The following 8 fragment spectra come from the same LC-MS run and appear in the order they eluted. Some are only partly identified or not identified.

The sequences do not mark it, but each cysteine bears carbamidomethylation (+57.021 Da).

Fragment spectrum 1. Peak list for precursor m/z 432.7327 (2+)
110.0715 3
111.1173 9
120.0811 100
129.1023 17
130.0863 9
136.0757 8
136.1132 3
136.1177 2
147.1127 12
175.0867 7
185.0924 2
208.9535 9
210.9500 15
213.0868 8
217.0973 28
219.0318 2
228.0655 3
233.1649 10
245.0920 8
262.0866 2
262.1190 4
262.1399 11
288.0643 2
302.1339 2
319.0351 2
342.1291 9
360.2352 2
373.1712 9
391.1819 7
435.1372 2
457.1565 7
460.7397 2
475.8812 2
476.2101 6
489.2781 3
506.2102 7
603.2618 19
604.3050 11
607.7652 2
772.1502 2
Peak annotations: 147.1127 is y1+ +K | 360.2352 is y3+ +GR | 489.2781 is y4+ +E | 604.3050 is y5+ +D | 129.1023 is y1-H2O+ | 130.0863 is y1-NH3+ | 233.1649 is a2+ | 120.0811 is Imm-F
Best match: FLDEGRK
Estimated probability: 0.70
Observed mass: 863.451 Da

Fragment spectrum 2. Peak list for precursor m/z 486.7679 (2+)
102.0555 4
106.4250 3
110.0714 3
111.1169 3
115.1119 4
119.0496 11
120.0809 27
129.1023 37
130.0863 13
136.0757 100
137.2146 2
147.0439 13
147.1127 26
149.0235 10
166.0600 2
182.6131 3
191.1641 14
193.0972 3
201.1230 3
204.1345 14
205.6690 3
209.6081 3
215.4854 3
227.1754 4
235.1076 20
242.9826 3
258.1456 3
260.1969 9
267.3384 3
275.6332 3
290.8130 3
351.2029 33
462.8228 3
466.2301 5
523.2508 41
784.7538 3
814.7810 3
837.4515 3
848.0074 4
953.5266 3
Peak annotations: 147.1127 is y1+ +K | 260.1969 is y2+ +I | 258.1456 is b2+ +KE | 129.1023 is y1-H2O+ | 130.0863 is y1-NH3+ | 102.0555 is Imm-E | 110.0714 is Imm-H | 120.0809 is Imm-F
Best match: KEFGGGHIK
Estimated probability: 0.30
Observed mass: 971.521 Da

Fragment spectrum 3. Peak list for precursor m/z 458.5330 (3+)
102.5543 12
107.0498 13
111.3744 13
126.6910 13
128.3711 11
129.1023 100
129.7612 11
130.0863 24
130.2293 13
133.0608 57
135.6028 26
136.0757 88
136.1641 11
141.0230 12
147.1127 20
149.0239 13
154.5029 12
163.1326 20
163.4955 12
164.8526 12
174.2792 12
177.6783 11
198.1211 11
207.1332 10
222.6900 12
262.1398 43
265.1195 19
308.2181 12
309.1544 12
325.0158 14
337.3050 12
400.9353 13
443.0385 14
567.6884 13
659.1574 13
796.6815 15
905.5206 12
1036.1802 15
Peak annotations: none
Best match: unknown
Observed mass: 1372.577 Da

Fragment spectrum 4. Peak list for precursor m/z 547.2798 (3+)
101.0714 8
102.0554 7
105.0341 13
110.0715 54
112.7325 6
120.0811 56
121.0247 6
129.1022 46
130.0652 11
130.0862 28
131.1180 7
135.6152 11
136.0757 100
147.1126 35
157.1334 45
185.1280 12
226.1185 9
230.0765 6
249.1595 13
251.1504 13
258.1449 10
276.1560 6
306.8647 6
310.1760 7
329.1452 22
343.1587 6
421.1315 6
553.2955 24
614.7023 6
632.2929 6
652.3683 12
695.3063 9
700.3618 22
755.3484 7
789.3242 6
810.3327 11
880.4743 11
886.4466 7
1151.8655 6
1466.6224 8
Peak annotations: none
Best match: no confident match
Observed mass: 1638.818 Da

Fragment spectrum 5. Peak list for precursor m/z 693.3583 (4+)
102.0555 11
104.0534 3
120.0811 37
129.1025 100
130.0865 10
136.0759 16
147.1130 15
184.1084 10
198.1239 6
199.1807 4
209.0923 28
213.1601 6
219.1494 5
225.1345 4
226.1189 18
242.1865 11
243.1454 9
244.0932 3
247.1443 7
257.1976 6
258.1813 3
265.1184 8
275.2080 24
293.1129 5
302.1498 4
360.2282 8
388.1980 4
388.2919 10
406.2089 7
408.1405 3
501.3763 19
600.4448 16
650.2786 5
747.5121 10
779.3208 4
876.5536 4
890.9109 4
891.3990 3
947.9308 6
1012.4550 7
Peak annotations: none
Best match: no peptide assigned
Observed mass: 2769.404 Da

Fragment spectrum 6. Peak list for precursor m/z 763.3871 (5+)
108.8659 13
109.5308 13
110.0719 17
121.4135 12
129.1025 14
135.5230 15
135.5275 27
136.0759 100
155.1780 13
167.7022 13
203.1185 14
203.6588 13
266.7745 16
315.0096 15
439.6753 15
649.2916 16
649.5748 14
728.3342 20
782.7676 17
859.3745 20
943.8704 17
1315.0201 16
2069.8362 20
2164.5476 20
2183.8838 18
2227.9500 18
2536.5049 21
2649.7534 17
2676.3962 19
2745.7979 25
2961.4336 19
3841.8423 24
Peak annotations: none
Best match: unknown
Observed mass: 3811.899 Da

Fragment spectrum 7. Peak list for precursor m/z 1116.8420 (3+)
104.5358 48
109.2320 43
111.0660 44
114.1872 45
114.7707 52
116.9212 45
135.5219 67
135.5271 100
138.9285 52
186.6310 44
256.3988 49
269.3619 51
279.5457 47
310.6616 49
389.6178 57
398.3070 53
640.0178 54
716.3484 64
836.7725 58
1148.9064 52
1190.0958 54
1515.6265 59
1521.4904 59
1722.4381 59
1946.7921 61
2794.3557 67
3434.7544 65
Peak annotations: none
Best match: no reliable match
Observed mass: 3347.504 Da

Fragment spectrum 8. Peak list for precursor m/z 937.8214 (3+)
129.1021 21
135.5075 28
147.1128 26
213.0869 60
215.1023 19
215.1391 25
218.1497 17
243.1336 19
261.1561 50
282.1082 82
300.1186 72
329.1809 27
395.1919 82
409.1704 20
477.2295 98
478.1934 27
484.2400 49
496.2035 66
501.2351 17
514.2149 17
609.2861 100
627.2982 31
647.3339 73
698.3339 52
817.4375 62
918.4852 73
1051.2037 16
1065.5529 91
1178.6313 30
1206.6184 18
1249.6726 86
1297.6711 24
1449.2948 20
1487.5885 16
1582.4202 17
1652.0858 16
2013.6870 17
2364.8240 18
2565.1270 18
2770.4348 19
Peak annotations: none
Best match: none found
Observed mass: 2810.442 Da

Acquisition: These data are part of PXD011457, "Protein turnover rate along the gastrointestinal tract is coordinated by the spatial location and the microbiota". Sample organism: Mus musculus. Epithelial cells were lysed in boiling SDS buffer, digested with LysC by FASP and fractionated by SAX into pH fractions. Mucus samples were prepared by FASP with guanidinium chloride. Analysis was by nanoLC-MS/MS on a Q Exactive. Sample details: fraction: SAX fraction pH 3. Fragmentation | HCD.